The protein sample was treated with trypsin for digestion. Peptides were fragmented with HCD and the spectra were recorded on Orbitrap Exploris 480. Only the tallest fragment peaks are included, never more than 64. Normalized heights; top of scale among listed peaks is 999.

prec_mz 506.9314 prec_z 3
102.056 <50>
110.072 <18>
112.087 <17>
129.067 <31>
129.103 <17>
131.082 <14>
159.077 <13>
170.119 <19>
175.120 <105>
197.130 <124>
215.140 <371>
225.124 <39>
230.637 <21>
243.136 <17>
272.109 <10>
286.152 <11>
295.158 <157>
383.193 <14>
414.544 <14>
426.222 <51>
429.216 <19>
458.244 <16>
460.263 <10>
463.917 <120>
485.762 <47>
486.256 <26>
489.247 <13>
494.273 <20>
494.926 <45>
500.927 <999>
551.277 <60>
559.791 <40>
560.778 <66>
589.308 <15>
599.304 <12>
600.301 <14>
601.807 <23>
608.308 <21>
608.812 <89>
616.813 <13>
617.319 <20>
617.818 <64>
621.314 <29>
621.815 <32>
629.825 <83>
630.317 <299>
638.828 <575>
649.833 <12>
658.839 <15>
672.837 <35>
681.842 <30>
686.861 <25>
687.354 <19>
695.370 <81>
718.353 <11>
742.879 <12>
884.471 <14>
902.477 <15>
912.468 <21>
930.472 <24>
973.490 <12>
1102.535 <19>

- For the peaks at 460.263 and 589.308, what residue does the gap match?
  For a gap of 129.045, the match is glutamate (E), with residue mass 129.043.

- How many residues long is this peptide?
  12 residues long.

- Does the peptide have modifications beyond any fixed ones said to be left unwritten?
  No modification to report.

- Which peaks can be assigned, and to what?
  175.120  y1
460.263  y3
230.637  y3²⁺
589.308  y4
295.158  y4²⁺
718.353  y5
494.273  y7²⁺
559.791  y8²⁺
638.828  y10²⁺
426.222  y10³⁺
695.370  y11²⁺
463.917  y11³⁺
243.136  b2
930.472  b8
608.308  b10²⁺
672.837  b11²⁺
286.152  y2-H2O
429.216  y6-NH3²⁺
485.762  y7-NH3²⁺
551.277  y8-NH3²⁺
601.807  y9-NH3²⁺
629.825  y10-H2O²⁺
630.317  y10-NH3²⁺
686.861  y11-NH3²⁺
225.124  b2-H2O
383.193  b4-H2O
912.468  b8-H2O
599.304  b10-H2O²⁺
102.056  a1
215.140  a2
902.477  a8
500.927  prec-H2O³⁺
131.082  internal GT-CO
159.077  internal GT
112.087  imm. R-NH3

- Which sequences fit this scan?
  EIGTMLREERER
Probability correct: 0.99